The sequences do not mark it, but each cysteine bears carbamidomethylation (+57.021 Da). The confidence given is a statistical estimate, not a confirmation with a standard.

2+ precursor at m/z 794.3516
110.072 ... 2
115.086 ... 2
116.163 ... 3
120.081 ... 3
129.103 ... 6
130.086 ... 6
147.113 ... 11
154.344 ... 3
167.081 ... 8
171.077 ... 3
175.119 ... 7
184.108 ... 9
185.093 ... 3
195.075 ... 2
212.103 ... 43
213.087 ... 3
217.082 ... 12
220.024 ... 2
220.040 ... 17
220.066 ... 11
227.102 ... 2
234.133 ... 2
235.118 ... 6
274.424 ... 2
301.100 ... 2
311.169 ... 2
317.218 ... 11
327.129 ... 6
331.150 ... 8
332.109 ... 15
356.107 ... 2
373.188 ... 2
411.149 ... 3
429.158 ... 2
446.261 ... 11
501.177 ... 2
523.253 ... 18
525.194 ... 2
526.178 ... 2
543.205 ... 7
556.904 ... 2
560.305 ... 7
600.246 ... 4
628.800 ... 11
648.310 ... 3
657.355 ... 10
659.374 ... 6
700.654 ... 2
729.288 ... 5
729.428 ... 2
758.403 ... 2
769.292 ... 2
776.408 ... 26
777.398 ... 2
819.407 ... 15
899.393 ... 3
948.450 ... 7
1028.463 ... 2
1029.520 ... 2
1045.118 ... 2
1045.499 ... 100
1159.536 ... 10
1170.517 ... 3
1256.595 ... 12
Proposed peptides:
1) TDDPNPECNVEGLK - 98%
Formula: C64H102N18O27S
Calculated mass: 1586.6883 Da
Matched intensity: 69%
Backbone bonds with an ion: 10 of 13
Marked peaks: 1045.50 = y9, 212.10 = internal-PN, 523.25 = y9++, 332.11 = b3, 819.41 = y7, 217.08 = b2, 1256.60 = y11, 446.26 = y4, 628.80 = y11++, 317.22 = y3, 147.11 = y1, 1159.54 = y10, 184.11 = internal-PN-CO, 948.45 = y8, 543.21 = b5, 659.37 = y6, 129.10 = y1-H2O, 327.13 = internal-DPN, 130.09 = y1-NH3, 729.29 = internal-PECNVE, 600.25 = internal-PECNV, 411.15 = b4-H2O, 185.09 = internal-DP-CO, 213.09 = internal-DP, 525.19 = b5-H2O, 1028.46 = y9-NH3, 769.29 = b7, 429.16 = b4, 227.10 = internal-PE, 526.18 = b5-NH3, 501.18 = internal-NPEC

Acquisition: This sample is of Drosophila melanogaster origin. Conditions of this sample: material: flight muscle. Digestion enzyme: trypsin. Note that the data were acquired on Q Exactive HF with HCD fragmentation.